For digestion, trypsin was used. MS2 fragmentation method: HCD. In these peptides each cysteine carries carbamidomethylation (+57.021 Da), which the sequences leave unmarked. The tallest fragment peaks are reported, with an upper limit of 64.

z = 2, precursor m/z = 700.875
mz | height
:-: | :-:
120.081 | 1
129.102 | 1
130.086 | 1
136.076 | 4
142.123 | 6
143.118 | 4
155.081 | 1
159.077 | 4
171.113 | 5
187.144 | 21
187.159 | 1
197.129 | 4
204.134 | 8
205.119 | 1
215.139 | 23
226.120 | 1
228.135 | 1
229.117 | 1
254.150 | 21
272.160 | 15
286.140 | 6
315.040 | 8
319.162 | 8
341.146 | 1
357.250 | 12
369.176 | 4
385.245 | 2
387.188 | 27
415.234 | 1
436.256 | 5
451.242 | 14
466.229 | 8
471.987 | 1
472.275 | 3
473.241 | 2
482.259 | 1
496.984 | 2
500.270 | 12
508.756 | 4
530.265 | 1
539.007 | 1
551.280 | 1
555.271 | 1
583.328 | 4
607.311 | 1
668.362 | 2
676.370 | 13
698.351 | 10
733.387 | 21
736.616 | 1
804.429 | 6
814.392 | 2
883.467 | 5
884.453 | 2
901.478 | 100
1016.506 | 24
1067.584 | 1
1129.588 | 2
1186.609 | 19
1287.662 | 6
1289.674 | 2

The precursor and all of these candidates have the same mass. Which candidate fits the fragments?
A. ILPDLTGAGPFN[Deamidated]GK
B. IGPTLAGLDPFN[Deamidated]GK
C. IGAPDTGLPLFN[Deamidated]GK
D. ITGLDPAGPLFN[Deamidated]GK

D, namely ITGLDPAGPLFN[Deamidated]GK. Matched fragment ions of the b and y series: 4 for A, 5 for B, 7 for C and 18 for D.

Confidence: 0.99
Fragment annotation: y9 at 901.478; int. TGLD at 387.188; y10 at 1016.506; b2 at 215.139; a2 at 187.144; b3-H2O at 254.150; y7 at 733.387; y12 at 1186.609; b3 at 272.160; y9^2 at 451.242; y6 at 676.370; b5 at 500.270; a4 at 357.250; y3 at 319.162; y4 at 466.229; y2 at 204.134; y8 at 804.429; int. GLD at 286.140; y13 at 1287.662; int. PAGPL at 436.256; int. GL at 171.113; y10^2 at 508.756; int. TG at 159.077; int. GL-CO at 143.118; b2-H2O at 197.129; a5 at 472.275; y11 at 1129.588; y9-NH3 at 884.453; b4 at 385.245; int. PLFN[Deamidated] at 473.241; b7 at 668.362; int. PLFN[Deamidated]G at 530.265; y1-H2O at 129.102; int. LD at 229.117; int. GPLF at 415.234; int. PAG at 226.120; b5-H2O at 482.259; imm(F) at 120.081; int. DPAG at 341.146; int. GP at 155.081; y1-NH3 at 130.086